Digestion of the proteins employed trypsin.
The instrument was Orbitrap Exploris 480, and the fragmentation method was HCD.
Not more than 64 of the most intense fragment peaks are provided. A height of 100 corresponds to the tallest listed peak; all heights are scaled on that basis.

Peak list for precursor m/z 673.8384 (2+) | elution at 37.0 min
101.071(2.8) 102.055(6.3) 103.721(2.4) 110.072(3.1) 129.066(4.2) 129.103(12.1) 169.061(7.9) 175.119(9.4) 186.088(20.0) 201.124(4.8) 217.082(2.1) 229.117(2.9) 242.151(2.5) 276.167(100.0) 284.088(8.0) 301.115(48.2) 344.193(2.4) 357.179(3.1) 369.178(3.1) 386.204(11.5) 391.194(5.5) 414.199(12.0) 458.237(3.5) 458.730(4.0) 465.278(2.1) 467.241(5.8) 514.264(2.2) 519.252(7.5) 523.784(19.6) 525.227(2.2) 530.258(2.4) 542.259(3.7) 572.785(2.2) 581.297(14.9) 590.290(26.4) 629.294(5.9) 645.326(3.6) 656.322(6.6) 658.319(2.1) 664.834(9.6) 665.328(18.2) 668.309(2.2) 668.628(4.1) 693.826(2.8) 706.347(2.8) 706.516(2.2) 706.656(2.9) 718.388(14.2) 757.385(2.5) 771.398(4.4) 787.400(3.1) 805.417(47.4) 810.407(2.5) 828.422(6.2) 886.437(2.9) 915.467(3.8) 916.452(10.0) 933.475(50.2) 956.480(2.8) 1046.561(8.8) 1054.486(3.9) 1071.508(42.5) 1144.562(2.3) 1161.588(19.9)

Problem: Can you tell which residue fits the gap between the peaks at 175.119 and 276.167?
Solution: Gap 101.048: threonine (T), residue mass 101.048.

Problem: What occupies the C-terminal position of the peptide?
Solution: Arginine, R.

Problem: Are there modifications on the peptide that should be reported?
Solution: No modifications to list.

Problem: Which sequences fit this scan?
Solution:
1) GQDIQSKAQDTR, probability 99%

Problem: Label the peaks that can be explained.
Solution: 175.119 y1; 276.167 y2; 391.194 y3; 519.252 y4; 590.290 y5; 718.388 y6; 805.417 y7; 933.475 y8; 467.241 y8++; 1046.561 y9; 523.784 y9++; 1161.588 y10; 581.297 y10++; 645.326 y11++; 186.088 b2; 301.115 b3; 414.199 b4; 542.259 b5; 629.294 b6; 757.385 b7; 828.422 b8; 956.480 b9; 1071.508 b10; 787.400 y7-H2O; 915.467 y8-H2O; 916.452 y8-NH3; 458.237 y8-H2O++; 458.730 y8-NH3++; 1144.562 y10-NH3; 572.785 y10-NH3++; 169.061 b2-NH3; 284.088 b3-NH3; 525.227 b5-NH3; 810.407 b8-H2O; 1054.486 b10-NH3; 386.204 a4; 514.264 a5; 664.834 prec-H2O++; 665.328 prec-NH3++; 201.124 DI-CO internal; 217.082 DT internal; 229.117 DI internal; 242.151 IQ internal; 344.193 QSK internal; 357.179 QDI internal; 101.071 imm(Q)